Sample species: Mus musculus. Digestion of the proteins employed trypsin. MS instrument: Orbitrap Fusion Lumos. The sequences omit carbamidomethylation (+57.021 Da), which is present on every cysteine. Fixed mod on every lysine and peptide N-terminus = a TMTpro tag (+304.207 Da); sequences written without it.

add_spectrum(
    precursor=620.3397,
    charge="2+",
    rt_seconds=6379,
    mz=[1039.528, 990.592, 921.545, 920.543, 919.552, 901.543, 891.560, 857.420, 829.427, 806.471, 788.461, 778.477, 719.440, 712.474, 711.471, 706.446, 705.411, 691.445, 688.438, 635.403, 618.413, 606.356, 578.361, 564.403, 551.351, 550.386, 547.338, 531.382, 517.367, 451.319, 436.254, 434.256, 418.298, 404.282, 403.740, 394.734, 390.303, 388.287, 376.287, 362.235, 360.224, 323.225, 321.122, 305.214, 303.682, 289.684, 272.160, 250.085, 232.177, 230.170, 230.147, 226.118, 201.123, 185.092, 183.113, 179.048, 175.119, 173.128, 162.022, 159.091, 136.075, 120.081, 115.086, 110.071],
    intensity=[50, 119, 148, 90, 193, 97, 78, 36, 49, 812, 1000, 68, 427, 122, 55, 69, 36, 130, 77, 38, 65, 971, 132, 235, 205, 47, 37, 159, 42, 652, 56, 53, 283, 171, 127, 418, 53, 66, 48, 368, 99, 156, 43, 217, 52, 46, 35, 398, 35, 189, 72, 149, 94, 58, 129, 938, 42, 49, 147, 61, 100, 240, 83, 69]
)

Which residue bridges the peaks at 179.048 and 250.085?
The interval measures 71.037 and matches alanine (A), residue mass 71.037.

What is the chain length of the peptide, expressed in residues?
9 residues in total.

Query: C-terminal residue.
C, that is, cysteine.

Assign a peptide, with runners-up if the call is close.
GPFLSLAAC (confidence 99%)

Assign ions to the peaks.
179.05 -> y1 | 250.09 -> y2 | 321.12 -> y3 | 362.24 -> b1 | 606.36 -> b3 | 719.44 -> b4 | 806.47 -> b5 | 919.55 -> b6 | 990.59 -> b7 | 788.46 -> b5-H2O | 901.54 -> b6-H2O | 578.36 -> a3 | 691.45 -> a4 | 778.48 -> a5 | 891.56 -> a6 | 173.13 -> LS-CO internal | 183.11 -> LS-H2O internal | 201.12 -> LS internal | 272.16 -> SLA internal | 120.08 -> Imm-F | 305.21 -> whole tag